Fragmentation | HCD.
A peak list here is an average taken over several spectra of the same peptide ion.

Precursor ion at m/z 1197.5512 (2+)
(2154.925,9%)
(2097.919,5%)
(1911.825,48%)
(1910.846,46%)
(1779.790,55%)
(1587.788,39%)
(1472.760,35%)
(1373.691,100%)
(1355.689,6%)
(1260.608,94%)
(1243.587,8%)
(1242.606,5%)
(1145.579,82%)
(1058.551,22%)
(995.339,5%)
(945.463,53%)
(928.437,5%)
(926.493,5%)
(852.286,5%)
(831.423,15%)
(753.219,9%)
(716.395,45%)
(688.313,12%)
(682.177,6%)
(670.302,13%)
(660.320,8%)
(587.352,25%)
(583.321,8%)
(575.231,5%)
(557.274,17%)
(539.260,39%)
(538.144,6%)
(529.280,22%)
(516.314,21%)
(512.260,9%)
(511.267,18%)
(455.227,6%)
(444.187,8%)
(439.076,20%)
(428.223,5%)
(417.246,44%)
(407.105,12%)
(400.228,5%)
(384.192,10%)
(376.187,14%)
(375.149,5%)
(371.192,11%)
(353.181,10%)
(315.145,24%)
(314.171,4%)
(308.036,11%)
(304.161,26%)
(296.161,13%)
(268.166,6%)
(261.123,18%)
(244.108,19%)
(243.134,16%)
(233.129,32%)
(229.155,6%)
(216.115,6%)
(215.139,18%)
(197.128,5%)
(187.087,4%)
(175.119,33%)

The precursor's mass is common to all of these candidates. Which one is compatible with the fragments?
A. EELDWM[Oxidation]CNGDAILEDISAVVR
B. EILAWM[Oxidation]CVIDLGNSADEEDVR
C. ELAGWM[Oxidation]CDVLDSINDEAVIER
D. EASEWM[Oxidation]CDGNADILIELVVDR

It's C: ELAGWM[Oxidation]CDVLDSINDEAVIER.

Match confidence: confident, 99%
Peak labels:
1373.691	y12
1260.608	y11
1145.579	y10
945.463	y8
716.395	y6
417.246	y3
539.260	b5-H2O
1587.788	y14
1472.760	y13
175.119	y1
304.161	y2
587.352	y5
315.145	internal AGW
529.280	a5
1058.551	y9
516.314	y4
244.108	internal GW
215.139	a2
557.274	b5
243.134	b2
831.423	y7
296.161	b3-H2O
371.192	b4
353.181	b4-H2O
1243.587	y11-NH3
216.115	internal GW-CO
1355.689	y12-H2O
1242.606	y11-H2O
928.437	y8-NH3
428.223	internal LAGW
314.171	b3